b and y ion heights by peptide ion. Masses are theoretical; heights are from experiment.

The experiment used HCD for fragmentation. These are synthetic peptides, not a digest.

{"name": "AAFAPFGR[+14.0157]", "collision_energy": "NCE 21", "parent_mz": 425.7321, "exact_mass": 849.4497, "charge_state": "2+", "x": [143.081, 245.642, 281.161, 290.150, 354.695, 361.187, 390.214, 393.224, 490.277, 561.314, 708.383, 779.420], "abundance": [110, 380, 40, 400, 120, 170, 10, 20, 999, 290, 240, 10], "ann": ["b2", "y4++", "y5++", "b3", "y6++", "b4", "y7++", "y3", "y4", "y5", "y6", "y7"]}

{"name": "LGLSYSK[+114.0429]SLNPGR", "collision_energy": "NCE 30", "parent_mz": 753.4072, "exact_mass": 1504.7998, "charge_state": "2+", "x": [171.113, 175.119, 232.140, 284.197, 329.193, 371.229, 443.236, 486.765, 556.320, 568.296, 611.812, 621.324, 643.352, 668.354, 696.865, 863.462, 885.490, 950.494, 972.522, 1063.578, 1135.585, 1177.621, 1222.617, 1335.702, 1392.723], "abundance": [110, 100, 40, 100, 999, 110, 380, 110, 190, 160, 220, 30, 639, 170, 310, 90, 390, 60, 839, 60, 470, 120, 430, 40, 30], "ann": ["b2", "y1", "y2", "b3", "y3", "b4", "y4", "y8++", "y5", "y9++", "y10++", "b6", "y6", "y11++", "y12++", "b7", "y7", "b8", "y8", "b9", "y9", "b10", "y10", "y11", "y12"]}

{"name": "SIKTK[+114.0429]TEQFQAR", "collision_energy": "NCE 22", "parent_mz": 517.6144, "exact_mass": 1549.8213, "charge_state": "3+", "x": [175.119, 201.123, 246.156, 261.145, 325.174, 329.218, 336.706, 374.215, 387.229, 389.696, 430.266, 440.220, 451.751, 515.780, 521.283, 561.289, 589.314, 611.812, 649.342, 653.344, 672.404, 675.860, 688.862, 732.402, 773.452, 778.384, 879.432, 902.494, 1030.553], "abundance": [30, 220, 70, 30, 70, 20, 80, 170, 60, 30, 10, 70, 180, 220, 480, 40, 80, 210, 380, 30, 70, 999, 20, 20, 30, 100, 90, 40, 10], "ann": ["y1", "b2", "y2", "y4++", "y5++", "b3", "b5++", "y3", "b6++", "y6++", "b4", "y7++", "b7++", "b8++", "y4", "y8++", "b9++", "y9++", "y5", "b10++", "b5", "y10++", "b11++", "y11++", "b6", "y6", "y7", "b7", "b8"]}

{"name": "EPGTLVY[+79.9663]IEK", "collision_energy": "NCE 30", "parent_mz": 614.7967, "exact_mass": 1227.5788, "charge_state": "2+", "x": [147.113, 227.103, 276.155, 389.239, 422.714, 550.275, 632.269, 731.338, 844.422, 945.469, 1002.491], "abundance": [170, 10, 100, 120, 110, 150, 709, 999, 559, 50, 220], "ann": ["y1", "b2", "y2", "y3", "y6++", "y9++", "y4", "y5", "y6", "y7", "y8"]}

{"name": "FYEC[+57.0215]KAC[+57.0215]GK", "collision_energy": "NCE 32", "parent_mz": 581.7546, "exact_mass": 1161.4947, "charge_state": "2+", "x": [147.113, 204.134, 311.139, 362.167, 364.165, 426.689, 435.202, 440.182, 508.220, 563.297, 600.212, 723.328, 728.307, 799.344, 852.370, 959.375, 1015.434], "abundance": [80, 140, 320, 100, 230, 120, 270, 70, 639, 180, 30, 529, 10, 40, 999, 30, 220], "ann": ["y1", "y2", "b2", "y6++", "y3", "y7++", "y4", "b3", "y8++", "y5", "b4", "y6", "b5", "b6", "y7", "b7", "y8"]}

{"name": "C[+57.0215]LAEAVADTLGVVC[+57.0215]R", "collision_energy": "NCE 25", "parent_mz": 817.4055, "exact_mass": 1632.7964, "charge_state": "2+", "x": [175.119, 274.122, 335.150, 345.159, 434.218, 474.202, 533.286, 545.239, 590.308, 644.307, 703.392, 715.344, 804.440, 830.371, 919.467, 931.419, 990.504, 1044.503, 1089.572, 1101.525, 1160.609, 1200.593, 1289.652, 1299.661, 1360.689], "abundance": [40, 330, 120, 400, 290, 260, 60, 330, 370, 300, 100, 130, 190, 50, 460, 60, 999, 50, 549, 50, 470, 50, 280, 10, 380], "ann": ["y1", "b2", "y2", "b3", "y3", "b4", "y4", "b5", "y5", "b6", "y6", "b7", "y7", "b8", "y8", "b9", "y9", "b10", "y10", "b11", "y11", "b12", "y12", "b13", "y13"]}

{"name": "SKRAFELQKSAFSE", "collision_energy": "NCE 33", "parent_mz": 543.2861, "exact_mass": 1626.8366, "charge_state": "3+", "x": [148.060, 216.134, 235.092, 295.674, 360.195, 372.235, 382.161, 416.737, 443.272, 480.767, 544.814, 588.330, 590.341, 623.849, 668.325, 697.383, 706.862, 719.383, 740.899, 796.384, 832.468, 909.468, 960.526, 1088.621], "abundance": [999, 20, 859, 30, 120, 60, 40, 180, 30, 100, 110, 170, 100, 220, 130, 230, 20, 330, 110, 70, 160, 30, 250, 30], "ann": ["y1", "b2", "y2", "b5++", "b6++", "b3", "y3", "b7++", "b4", "b8++", "b9++", "b10++", "b5", "b11++", "y6", "b12++", "y12++", "b6", "b13++", "y7", "b7", "y8", "b8", "b9"]}

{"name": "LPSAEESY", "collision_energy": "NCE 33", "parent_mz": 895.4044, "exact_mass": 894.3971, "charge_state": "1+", "x": [182.081, 211.144, 269.113, 298.176, 369.213, 398.156, 498.256, 527.198, 598.235, 627.298, 685.268, 714.330, 782.320], "abundance": [240, 579, 310, 609, 569, 80, 999, 60, 60, 749, 30, 300, 839], "ann": ["y1", "b2", "y2", "b3", "b4", "y3", "b5", "y4", "y5", "b6", "y6", "b7", "y7"]}

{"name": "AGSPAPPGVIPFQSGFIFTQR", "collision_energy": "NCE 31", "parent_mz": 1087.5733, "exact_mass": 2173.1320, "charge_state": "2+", "x": [175.119, 313.151, 384.188, 481.241, 551.294, 664.343, 720.885, 734.383, 847.467, 895.983, 955.500, 1083.558, 1327.679, 1440.763, 1539.832, 1596.853, 1693.906, 1790.959], "abundance": [20, 40, 40, 30, 30, 30, 10, 40, 90, 999, 40, 20, 589, 140, 10, 30, 110, 110], "ann": ["y1", "b4", "b5", "b6", "y4", "y11++", "y12++", "b9", "b10", "y16++", "y8", "y9", "y11", "y12", "y13", "y14", "y15", "y16"]}

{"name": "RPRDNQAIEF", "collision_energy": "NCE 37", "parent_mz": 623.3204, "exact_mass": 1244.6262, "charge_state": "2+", "x": [166.086, 254.161, 295.129, 320.170, 384.199, 408.213, 410.262, 419.718, 476.260, 525.289, 540.781, 639.332, 721.352, 767.391, 838.428, 951.512, 992.480, 1080.554, 1089.532], "abundance": [310, 150, 60, 340, 549, 20, 90, 999, 500, 250, 799, 100, 20, 70, 150, 40, 60, 30, 210], "ann": ["y1", "b2", "y2", "b5++", "b6++", "y3", "b3", "b7++", "b8++", "b4", "b9++", "b5", "y6", "b6", "b7", "b8", "y8", "b9", "y9"]}

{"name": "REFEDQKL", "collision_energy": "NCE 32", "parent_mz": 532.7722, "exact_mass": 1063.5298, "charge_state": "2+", "x": [132.102, 260.197, 286.151, 388.255, 433.219, 562.262, 677.289, 805.348, 933.442], "abundance": [20, 120, 30, 40, 80, 150, 999, 500, 50], "ann": ["y1", "y2", "b2", "y3", "b3", "b4", "b5", "b6", "b7"]}

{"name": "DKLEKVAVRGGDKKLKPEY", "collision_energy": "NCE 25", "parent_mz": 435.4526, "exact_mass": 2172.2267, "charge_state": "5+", "x": [182.081, 244.129, 347.213, 357.213, 385.228, 389.229, 392.732, 408.177, 423.570, 442.266, 453.276, 463.933, 466.268, 486.256, 487.612, 508.967, 520.635, 536.271, 563.333, 577.338, 614.351, 634.852, 649.356, 777.451], "abundance": [220, 80, 10, 100, 60, 70, 20, 130, 999, 20, 849, 10, 70, 80, 180, 20, 210, 40, 40, 20, 80, 50, 100, 60], "ann": ["y1", "b2", "b9+++", "b3", "b11+++", "y6++", "b7++", "y3", "b12+++", "b8++", "y7++", "y12+++", "b13+++", "b4", "y13+++", "b14+++", "y14+++", "y4", "y15+++", "b11++", "b5", "b12++", "y5", "y6"]}